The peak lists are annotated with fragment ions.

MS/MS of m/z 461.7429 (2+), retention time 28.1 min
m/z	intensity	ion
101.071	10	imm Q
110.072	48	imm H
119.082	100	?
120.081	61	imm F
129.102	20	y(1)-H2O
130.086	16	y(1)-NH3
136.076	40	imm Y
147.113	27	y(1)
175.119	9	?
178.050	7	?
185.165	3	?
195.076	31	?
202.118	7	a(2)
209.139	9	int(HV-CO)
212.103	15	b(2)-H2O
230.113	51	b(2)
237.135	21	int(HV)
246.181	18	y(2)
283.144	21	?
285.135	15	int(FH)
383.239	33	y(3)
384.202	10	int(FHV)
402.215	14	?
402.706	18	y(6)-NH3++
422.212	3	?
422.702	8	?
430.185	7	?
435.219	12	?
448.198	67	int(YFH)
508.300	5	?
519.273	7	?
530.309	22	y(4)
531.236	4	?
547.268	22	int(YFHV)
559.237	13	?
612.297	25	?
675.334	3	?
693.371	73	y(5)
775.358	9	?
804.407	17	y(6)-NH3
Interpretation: TQYFHVK (99%)
Chemical formula: C44H63N11O11 | Theoretical neutral mass: 921.4709 Da | Error: +0.4 ppm | Explained intensity: 69% | Cleavages seen: 5 of 6 | Source protein: Myeloid cell nuclear differentiation antigen (MNDA, P41218) | Protein positions: 244-250 | Neutral mass: 921.471 Da

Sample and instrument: The sample was obtained from Homo sapiens. Conditions of this sample: material: tumor tissue; clinical group: papillary craniopharyngioma. For digestion, trypsin was used. Data were collected with HCD fragmentation on Q Exactive Plus.